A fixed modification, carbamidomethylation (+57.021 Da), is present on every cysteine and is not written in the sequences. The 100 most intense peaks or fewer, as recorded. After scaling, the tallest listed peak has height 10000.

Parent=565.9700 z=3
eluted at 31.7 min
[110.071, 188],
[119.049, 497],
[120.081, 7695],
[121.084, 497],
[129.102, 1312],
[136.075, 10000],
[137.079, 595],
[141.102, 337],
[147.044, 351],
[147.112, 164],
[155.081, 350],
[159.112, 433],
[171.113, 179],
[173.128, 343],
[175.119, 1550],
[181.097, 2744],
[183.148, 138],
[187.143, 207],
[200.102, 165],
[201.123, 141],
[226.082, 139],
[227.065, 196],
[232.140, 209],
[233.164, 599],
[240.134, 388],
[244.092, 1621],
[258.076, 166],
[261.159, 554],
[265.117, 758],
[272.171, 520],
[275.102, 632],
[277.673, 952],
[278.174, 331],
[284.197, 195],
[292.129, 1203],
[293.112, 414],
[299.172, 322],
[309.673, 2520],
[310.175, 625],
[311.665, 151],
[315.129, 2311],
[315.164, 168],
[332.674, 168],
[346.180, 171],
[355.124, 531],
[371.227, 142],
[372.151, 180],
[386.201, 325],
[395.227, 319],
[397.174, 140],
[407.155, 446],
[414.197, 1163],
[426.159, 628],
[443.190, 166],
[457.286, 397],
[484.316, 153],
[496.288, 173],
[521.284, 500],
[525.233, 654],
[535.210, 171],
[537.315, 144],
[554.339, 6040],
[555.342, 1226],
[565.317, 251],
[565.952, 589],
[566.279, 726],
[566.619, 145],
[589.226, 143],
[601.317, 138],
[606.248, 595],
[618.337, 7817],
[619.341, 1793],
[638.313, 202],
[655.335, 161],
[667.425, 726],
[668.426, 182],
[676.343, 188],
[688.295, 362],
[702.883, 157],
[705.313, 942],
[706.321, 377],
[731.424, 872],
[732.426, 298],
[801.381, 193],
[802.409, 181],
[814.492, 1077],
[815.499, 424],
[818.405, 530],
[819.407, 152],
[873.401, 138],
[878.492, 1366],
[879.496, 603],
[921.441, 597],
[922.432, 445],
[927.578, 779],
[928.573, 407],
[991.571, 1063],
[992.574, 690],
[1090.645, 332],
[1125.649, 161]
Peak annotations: 175.119 y_1 | 521.284 y_4 | 618.337 y_5 | 309.673 y_5^2+ | 731.424 y_6 | 878.492 y_7 | 991.571 y_8 | 496.288 y_8^2+ | 1090.645 y_9 | 702.883 y_12^2+ | 292.129 b_2 | 407.155 b_3 | 535.210 b_4 | 606.248 b_5 | 705.313 b_6 | 818.405 b_7 | 457.286 y_4-CH4SO | 554.339 y_5-CH4SO | 601.317 y_5-NH3 | 277.673 y_5-CH4SO^2+ | 667.425 y_6-CH4SO | 814.492 y_7-CH4SO | 927.578 y_8-CH4SO | 537.315 y_9-NH3^2+ | 275.102 b_2-NH3 | 589.226 b_5-NH3 | 688.295 b_6-NH3 | 801.381 b_7-NH3 | 171.113 int(AV) | 200.102 int(QA) | 233.164 int(LF-CO) | 244.092 int(QD) | 261.159 int(LF) | 284.197 int(AVL) | 299.172 int(QAV) | 315.129 int(DQA) | 372.151 int(QDQ) | 414.197 int(DQAV) | 443.190 int(QDQA) | 120.081 F immonium | 136.075 Y immonium | 121.084 F immonium isotope | 137.079 Y immonium isotope | 278.174 y_5-CH4SO^2+ isotope | 310.175 y_5^2+ isotope | 555.342 y_5-CH4SO isotope | 619.341 y_5 isotope | 668.426 y_6-CH4SO isotope | 706.321 b_6 isotope | 732.426 y_6 isotope | 815.499 y_7-CH4SO isotope | 819.407 b_7 isotope | 879.496 y_7 isotope | 992.574 y_8 isotope
Putative peptide: YQDQAVLFIPAM[Oxidation]KR (99%)
PTMs: oxidation on M12
Formula: C77H122N20O21S
Monoisotopic mass: 1694.8814 Da
Matched intensity: 79%
Bonds covered: 10 of 13
Protein match: Platelet glycoprotein VI (GP6, Q9HCN6)
Organism: Homo sapiens
Residues whose order the peaks leave open: Y1-Q2, A11-K13

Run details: The sample was obtained from Homo sapiens. Sample conditions: material: urine; clinical group: healthy; extract: protein fraction (ultrafiltration retentate, digested); fraction: fraction 6; method: LC-MS/MS, Q Exactive. Ions fragmented via HCD.